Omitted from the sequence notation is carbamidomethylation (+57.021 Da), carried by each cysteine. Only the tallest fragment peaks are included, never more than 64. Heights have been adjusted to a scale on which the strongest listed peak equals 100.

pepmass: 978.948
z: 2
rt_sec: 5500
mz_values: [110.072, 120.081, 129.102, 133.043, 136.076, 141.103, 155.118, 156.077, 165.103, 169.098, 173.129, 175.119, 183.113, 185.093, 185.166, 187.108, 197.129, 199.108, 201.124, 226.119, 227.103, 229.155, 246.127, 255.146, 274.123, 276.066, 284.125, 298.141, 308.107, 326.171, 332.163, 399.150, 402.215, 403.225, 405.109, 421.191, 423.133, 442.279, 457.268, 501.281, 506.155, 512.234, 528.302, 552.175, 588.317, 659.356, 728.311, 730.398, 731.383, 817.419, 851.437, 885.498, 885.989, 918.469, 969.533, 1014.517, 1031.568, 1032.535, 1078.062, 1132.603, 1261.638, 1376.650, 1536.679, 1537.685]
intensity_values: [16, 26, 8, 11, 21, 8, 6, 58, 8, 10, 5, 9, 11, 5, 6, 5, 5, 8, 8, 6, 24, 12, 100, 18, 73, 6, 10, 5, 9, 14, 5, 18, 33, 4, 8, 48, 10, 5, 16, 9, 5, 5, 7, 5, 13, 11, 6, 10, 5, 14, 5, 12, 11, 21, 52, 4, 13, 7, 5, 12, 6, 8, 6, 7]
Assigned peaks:
y1: 156.077
y2: 255.146
y3: 402.215
y4: 501.281
y5: 588.317
y6: 659.356
y7: 730.398
y8: 817.419
y9: 918.469
y10: 1031.568
y11: 1132.603
y12: 1261.638
y13: 1376.650
y14: 1536.679
b2: 274.123
b3: 421.191
b14-H2O: 1537.685
a1: 133.043
a2: 246.127
internal SV-H2O: 169.098
internal SV: 187.108
internal CD: 276.066
internal FC: 308.107
internal CDE: 405.109
internal FCD: 423.133
internal CDET: 506.155
internal FCDE: 552.175
imm(H): 110.072
imm(F): 120.081
Peptide candidates:
* CLFCDETLTSAASVFVH (high, 99%)
Modifications: only the fixed ones
Formula: C85H129N21O28S2
Intensity explained: 62%
Bonds covered: 15 of 16
Measured neutral mass: 1955.881 Da
Order taken from the database: C1-L2

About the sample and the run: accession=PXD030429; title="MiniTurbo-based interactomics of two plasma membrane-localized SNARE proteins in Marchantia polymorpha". Material from Marchantia polymorpha was analysed. Enzyme: trypsin. Instrument: Q Exactive, HCD.